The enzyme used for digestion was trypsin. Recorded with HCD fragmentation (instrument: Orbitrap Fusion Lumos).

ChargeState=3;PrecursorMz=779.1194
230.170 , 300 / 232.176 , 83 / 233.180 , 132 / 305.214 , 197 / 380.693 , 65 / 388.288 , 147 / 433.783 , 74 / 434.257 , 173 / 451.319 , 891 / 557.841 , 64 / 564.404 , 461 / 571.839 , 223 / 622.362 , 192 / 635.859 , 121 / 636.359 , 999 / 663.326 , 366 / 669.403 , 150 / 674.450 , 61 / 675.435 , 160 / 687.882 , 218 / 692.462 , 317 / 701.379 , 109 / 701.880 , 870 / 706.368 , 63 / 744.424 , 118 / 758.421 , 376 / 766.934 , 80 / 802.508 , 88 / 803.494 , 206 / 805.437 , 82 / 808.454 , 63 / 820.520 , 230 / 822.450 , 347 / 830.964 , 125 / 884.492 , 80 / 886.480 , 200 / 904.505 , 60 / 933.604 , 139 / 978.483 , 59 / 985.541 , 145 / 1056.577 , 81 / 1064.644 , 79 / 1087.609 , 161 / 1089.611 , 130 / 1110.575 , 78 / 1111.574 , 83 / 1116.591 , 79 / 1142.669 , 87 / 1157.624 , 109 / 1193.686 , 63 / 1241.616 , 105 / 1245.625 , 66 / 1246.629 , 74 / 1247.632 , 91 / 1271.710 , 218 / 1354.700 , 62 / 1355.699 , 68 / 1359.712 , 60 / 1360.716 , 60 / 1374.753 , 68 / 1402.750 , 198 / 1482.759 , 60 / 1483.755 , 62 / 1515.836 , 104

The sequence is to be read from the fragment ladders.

For the precursor at m/z 779.1194 in charge state 3+, the neutral mass is 2334.336 Da.

y series, C-terminal end first, starting from the mass of water plus a proton (19.018):
y1 451.319: +432.301 = K(+304.21)
y2 564.404: +113.085 = L/I
y3 692.462: +128.058 = Q
y4 820.520: +128.058 = Q
y5 933.604: +113.084 = L/I
y6 1064.644: +131.040 = M
y7 1193.686: +129.042 = E
Spacing between the final y ion and MH+: 1141.66 = a gap that this step does not resolve

b fragments, read from the N-terminus, starting with one proton (1.007):
b1 434.257: +433.250 = E with the terminal +304.21
b(n) 1142.669: +708.412 = a gap that this step does not resolve
b(n) 1271.710: +129.041 = E
b(n) 1402.750: +131.040 = M
b(n) 1515.836: +113.086 = L/I

Together the steps give [TMTpro]-E<gap 708.412>EMLQQLK[TMTpro], with each open stretch written as its mass. L = Leu or Ile.

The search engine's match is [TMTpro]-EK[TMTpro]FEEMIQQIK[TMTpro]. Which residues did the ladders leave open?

K[TMTpro]FE weighs 708.413, for the gap of 708.412.
Total: 2334.344 Da calculated, 2334.336 Da from the precursor.

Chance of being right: 0.99
Explained peaks:
mz,ion
451.32,y1 +K[TMTpro]
564.40,y2 +I
692.46,y3 +Q
820.52,y4 +Q
933.60,y5 +I
1064.64,y6 +M
1193.69,y7 +E
434.26,b1 +[TMTpro]-E
433.78,b2^2+ +K[TMTpro]
1142.67,b4 +FE
571.84,b4^2+
1271.71,b5 +E
636.36,b5^2+
1402.75,b6 +M
701.88,b6^2+
1515.84,b7 +I
758.42,b7^2+
822.45,b8^2+ +Q
886.48,b9^2+ +Q
674.45,y3-18
675.44,y3-17
802.51,y4-18
803.49,y4-17
1374.75,a6
305.21,intact tag